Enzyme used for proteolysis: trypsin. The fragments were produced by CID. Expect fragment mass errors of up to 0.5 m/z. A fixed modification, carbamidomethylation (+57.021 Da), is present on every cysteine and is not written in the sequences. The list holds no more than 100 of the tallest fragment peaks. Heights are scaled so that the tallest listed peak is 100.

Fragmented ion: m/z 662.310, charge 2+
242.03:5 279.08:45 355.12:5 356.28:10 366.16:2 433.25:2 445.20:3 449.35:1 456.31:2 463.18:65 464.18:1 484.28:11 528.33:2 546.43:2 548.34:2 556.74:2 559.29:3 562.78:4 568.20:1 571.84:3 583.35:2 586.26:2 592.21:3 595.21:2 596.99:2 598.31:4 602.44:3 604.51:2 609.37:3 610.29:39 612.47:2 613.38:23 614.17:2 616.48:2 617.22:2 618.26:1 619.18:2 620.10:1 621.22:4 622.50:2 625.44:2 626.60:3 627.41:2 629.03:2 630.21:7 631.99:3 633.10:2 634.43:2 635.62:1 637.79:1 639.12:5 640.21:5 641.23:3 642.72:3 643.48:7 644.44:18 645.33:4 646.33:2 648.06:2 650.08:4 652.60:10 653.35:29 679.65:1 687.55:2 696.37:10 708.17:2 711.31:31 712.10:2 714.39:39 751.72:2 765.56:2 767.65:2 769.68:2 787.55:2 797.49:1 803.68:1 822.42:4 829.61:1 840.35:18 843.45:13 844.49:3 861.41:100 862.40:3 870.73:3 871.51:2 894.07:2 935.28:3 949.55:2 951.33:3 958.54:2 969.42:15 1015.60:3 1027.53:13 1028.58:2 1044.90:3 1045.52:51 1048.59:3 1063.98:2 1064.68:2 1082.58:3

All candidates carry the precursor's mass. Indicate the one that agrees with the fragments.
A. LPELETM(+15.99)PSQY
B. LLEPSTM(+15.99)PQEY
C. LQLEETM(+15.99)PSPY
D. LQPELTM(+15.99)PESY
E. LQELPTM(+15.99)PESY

Pick C, LQLEETM(+15.99)PSPY. Matched b and y fragment ions: 2 for A, 3 for B, 16 for C, 4 for D and 6 for E.

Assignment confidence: 99%
Assigned peaks: 279.08 = y2, 366.16 = y3, 463.18 = y4, 610.29 = y5, 711.31 = y6, 840.35 = y7, 969.42 = y8, 1082.58 = y9, 484.28 = b4, 613.38 = b5, 714.39 = b6, 861.41 = b7, 958.54 = b8, 1045.52 = b9, 445.20 = y4-H2O, 592.21 = y5-H2O, 822.42 = y7-H2O, 951.33 = y8-H2O, 696.37 = b6-H2O, 843.45 = b7-H2O, 1027.53 = b9-H2O, 456.31 = a4, 653.35 = prec-H2O^2, 464.18 = y4+i, 862.40 = b7+i